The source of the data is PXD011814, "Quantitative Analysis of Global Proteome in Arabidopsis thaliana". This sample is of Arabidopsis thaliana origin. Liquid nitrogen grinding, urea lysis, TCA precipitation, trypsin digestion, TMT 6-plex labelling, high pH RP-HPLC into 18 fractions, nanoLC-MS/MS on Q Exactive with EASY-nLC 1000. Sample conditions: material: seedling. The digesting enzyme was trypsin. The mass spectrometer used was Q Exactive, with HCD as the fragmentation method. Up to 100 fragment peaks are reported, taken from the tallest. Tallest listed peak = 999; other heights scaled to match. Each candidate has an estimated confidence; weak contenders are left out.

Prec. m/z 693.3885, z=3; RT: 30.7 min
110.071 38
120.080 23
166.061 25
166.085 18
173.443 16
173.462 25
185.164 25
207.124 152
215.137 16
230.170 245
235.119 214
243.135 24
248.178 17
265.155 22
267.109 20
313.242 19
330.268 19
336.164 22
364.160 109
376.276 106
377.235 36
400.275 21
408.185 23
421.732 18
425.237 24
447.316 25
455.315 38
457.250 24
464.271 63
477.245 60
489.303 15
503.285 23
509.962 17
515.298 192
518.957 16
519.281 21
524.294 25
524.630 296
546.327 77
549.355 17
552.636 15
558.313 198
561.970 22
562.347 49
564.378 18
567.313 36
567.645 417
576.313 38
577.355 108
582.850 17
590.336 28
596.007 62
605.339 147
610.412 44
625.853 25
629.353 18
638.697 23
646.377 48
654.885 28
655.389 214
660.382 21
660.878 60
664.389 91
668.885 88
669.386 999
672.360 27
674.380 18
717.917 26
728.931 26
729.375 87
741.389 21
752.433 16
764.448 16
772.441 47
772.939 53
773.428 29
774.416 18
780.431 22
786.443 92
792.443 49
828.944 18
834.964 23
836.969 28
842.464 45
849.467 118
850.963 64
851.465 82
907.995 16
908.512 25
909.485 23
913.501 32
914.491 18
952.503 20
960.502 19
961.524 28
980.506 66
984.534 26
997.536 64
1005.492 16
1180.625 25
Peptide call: [TMT6plex]-FSLSQGMK[TMT6plex]PHELVF
Probability: 99%
Alternatives: nothing close
Monoisotopic mass: 2077.1436 Da
Error: +0.0 ppm
Intensity explained: 41%
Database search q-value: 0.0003
Neutral mass: 2077.144 Da
Order not fixed by the main ion series: none
Annotation:
- imm H, 110.071
- imm F, 120.080
- y1, 166.085
- tag ion, 230.170
- y2, 265.155
- internal PHE, 364.160
- b1, 377.235
- b2, 464.271
- internal PHEL, 477.245
- internal GMK[TMT6plex], 546.327
- a3, 549.355
- internal PHELV, 576.313
- b3, 577.355
- b4-H2O, 646.377
- b8-H2O²⁺, 660.382
- b8-NH3²⁺, 660.878
- b4, 664.389
- b8²⁺, 669.386
- b9²⁺, 717.917
- y6, 741.389
- a5, 764.448
- b10²⁺, 786.443
- b5, 792.443
- b6, 849.467
- b11²⁺, 850.963
- y13²⁺, 851.465
- b7, 980.506